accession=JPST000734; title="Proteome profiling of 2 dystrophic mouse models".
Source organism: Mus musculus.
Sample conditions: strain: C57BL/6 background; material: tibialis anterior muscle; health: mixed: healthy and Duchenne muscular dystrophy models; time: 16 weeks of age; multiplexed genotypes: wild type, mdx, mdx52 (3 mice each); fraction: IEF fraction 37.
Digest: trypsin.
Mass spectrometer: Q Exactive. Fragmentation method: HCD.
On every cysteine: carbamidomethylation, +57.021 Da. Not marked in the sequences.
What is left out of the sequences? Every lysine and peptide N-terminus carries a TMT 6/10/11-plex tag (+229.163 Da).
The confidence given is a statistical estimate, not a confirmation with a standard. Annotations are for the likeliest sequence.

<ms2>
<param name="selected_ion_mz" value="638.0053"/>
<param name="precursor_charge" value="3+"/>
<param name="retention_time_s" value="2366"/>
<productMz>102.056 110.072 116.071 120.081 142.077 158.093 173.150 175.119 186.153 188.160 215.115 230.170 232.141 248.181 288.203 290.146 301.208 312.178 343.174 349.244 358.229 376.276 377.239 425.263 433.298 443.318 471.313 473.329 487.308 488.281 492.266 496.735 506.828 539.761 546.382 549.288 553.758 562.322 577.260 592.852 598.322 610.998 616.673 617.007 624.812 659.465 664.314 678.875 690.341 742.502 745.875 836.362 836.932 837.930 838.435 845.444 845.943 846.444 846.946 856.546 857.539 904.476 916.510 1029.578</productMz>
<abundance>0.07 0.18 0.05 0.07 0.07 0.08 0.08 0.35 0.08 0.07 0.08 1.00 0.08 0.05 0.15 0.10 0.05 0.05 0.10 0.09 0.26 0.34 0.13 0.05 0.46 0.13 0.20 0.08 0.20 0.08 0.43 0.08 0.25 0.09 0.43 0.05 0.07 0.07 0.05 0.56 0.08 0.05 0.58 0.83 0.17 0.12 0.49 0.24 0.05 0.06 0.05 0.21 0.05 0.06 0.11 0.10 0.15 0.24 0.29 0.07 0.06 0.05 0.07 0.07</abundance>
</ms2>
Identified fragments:
y1	376.28
y2	433.30
y3	546.38
y4	659.47
b1	377.24
b2	492.27
b3	549.29
b4	664.31
b6	836.36
b7^2+	496.74
b8^2+	553.76
y5-CH4SO	742.50
y6-CH4SO	856.55
a1	349.24
precursor-CH4SO^3+	616.67
immonium F	120.08
whole tag	230.17
precursor-CH4SO^3+ iso1	617.01
Putative peptide: FDGDGDRNM(+15.99)ILGK
Posterior probability: 0.99
Alternatives: none in contention
Calculated monoisotopic mass: 1910.9926 Da | Mass error: +0.8 ppm | Share of listed intensity explained: 50% | Cleavages seen: 11 of 12 | Protein: Phosphoglucomutase-1 (Pgm1, Q9D0F9) | Species: Mus musculus | Residues whose order the peaks leave open: G5-D6